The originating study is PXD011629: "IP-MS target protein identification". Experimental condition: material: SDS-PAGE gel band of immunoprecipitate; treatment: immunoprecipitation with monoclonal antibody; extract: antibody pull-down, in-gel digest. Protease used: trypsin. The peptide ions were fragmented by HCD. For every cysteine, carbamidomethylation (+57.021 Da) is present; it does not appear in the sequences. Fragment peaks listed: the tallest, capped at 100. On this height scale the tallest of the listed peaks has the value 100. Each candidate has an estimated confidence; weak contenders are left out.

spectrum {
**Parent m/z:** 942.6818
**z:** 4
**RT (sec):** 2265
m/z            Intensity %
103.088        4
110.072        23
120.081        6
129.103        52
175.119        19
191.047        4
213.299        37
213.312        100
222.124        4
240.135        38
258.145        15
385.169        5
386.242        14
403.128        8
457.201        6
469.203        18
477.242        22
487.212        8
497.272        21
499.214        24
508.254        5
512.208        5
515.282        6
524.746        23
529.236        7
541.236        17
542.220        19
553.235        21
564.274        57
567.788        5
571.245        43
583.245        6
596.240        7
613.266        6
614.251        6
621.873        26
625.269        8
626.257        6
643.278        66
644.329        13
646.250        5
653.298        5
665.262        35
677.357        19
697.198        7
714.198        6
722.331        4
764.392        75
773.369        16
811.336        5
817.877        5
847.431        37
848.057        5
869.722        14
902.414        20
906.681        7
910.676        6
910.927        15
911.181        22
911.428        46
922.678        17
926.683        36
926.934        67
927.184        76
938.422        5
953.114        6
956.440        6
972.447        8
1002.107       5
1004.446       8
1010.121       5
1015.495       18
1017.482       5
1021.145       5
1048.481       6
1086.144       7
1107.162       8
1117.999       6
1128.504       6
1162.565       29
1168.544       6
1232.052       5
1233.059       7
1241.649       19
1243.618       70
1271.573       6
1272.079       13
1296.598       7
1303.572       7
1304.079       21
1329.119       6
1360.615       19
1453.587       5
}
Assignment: KEKEEEELFPESERPEM[Oxidation]LSEQEHM[Oxidation]SISGSSAR (99%)
Modifications: oxidation on M17 and oxidation on M24
Chemical formula: C155H247N43O62S2
Precursor error: +1.1 ppm
Source protein: Poly(U)-binding-splicing factor PUF60 (PUF60, Q9UHX1)
Position in protein: 417-448
Measured neutral mass: 3766.698 Da
Assigned peaks: 110.072 -> immonium H, 120.081 -> immonium F, 175.119 -> y1+, 240.135 -> b2-H2O+, 258.145 -> b2+, 386.242 -> b3+, 477.242 -> y5+, 497.272 -> b4-H2O+, 508.254 -> b8++, 515.282 -> b4+, 524.746 -> y10++, 564.274 -> y6+, 644.329 -> b5+, 653.298 -> y12++, 677.357 -> y7+, 764.392 -> y8+, 773.369 -> b6+, 817.877 -> y15++, 847.431 -> y9-CH4SO+, 902.414 -> b7+, 911.428 -> y9+, 926.683 -> precursor-CH4SO++++, 926.934 -> precursor-CH4SO++++ M+1, 927.184 -> precursor-CH4SO++++ M+2, 938.422 -> precursor-NH3++++, 972.447 -> y18-CH4SO++, 1002.107 -> b24+++, 1004.446 -> y18++, 1015.495 -> b8+, 1048.481 -> y10+, 1162.565 -> b9+, 1232.052 -> b20++, 1271.573 -> y23-CH4SO++, 1272.079 -> y23-CH4SO++ M+1, 1303.572 -> y23++, 1360.615 -> b22++